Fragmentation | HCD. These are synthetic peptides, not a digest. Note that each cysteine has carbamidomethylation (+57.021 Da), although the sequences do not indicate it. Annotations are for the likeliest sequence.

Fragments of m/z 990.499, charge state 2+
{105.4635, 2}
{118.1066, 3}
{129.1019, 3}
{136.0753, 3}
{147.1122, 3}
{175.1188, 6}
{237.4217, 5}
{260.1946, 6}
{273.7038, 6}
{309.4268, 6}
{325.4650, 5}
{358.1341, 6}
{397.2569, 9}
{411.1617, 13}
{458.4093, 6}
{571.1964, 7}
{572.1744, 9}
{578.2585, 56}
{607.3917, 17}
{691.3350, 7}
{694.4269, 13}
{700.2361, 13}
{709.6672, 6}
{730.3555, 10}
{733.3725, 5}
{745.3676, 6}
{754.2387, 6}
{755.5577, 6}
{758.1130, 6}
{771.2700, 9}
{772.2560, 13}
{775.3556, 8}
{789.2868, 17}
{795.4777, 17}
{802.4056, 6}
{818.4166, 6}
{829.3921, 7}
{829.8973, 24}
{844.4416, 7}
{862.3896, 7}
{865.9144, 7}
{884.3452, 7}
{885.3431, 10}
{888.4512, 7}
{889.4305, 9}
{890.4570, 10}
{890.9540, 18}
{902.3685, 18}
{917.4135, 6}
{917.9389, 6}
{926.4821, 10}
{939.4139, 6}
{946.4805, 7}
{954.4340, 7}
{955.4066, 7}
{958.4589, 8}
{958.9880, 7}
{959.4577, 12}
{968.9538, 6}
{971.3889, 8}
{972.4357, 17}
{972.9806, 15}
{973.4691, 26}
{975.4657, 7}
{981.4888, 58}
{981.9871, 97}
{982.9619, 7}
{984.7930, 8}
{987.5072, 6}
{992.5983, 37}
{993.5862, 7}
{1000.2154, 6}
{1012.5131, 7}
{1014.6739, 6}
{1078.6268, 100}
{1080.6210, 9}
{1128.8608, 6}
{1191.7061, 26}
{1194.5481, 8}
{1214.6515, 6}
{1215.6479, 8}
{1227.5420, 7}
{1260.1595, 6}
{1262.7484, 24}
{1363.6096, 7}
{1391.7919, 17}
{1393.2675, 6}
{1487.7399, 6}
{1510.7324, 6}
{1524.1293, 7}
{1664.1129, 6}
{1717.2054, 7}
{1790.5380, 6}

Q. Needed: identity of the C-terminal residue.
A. Lysine (K).

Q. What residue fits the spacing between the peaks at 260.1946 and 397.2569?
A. Peak-to-peak difference 137.0623; matches histidine (H), residue mass 137.0589.

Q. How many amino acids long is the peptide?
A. It contains 19 residues.

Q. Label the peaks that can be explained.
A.
mz,ion
129.1019,y1-H2O+
147.1122,y1+
260.1946,y2+
397.2569,y3+
411.1617,b5-H2O+
571.1964,b6-H2O+
572.1744,b6-NH3+
607.3917,y5+
694.4269,y6+
700.2361,b7-H2O+
771.2700,b8-H2O+
772.2560,b8-NH3+
789.2868,b8+
795.4777,y7+
885.3431,b9-NH3+
890.4570,y17++
890.9540,y17++ M+1
902.3685,b9+
971.3889,b10-H2O+
981.4888,precursor-H2O++
981.9871,precursor-NH3++
1078.6268,y10+
1191.7061,y11+
1262.7484,y12+
1391.7919,y13+

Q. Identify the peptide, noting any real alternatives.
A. EAGNGCEAISPVTSPLHLK (secure, 99%)

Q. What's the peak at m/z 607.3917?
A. mz=607.3917; ion=y5+; description=the last 5 residues (PLHLK), charge 1+

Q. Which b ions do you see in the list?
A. b8 and b9.